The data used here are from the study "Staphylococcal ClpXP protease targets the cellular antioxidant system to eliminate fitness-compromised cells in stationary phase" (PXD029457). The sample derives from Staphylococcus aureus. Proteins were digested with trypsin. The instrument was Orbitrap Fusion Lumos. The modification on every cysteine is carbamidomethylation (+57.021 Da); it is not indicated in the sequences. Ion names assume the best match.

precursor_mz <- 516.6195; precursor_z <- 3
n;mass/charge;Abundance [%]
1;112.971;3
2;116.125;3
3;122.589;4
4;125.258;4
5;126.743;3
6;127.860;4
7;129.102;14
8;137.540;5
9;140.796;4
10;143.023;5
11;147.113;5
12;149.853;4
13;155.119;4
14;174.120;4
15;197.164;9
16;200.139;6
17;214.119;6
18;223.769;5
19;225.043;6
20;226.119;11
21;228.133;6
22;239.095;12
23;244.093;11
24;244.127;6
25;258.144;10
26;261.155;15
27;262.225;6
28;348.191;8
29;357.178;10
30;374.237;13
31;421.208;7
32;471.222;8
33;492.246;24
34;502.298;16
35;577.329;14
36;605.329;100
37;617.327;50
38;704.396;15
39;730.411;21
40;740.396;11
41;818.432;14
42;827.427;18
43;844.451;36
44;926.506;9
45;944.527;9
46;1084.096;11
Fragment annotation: y1 +K (147.11), y2 +N (261.16), y3 +L (374.24), y4 +Q (502.30), y5 +D (617.33), y6 +L (730.41), y7 +N (844.45), b2 +KE (258.14), b3 +Y (421.21), b4 +A (492.25), b5 +I (605.33), b6 +V (704.40), b7 +N (818.43), y1-H2O (129.10), y2-NH3 (244.13), y7-NH3 (827.43), int. NL-CO (200.14), int. VN (214.12), int. NL (228.13), int. DQ (244.09), int. YAI (348.19), int. LDQ (357.18), int. NLDQ (471.22)
Peptide: KEYAIVNLDQLNK
Assignment confidence: confident
PTMs: none; Formula: C69H114N18O22; Monoisotopic mass: 1546.8355 Da; Error: +0.8 ppm; Intensity explained: 74%; Source protein: Large ribosomal subunit protein uL15 (rplO, P0A0F5); Location: 72-84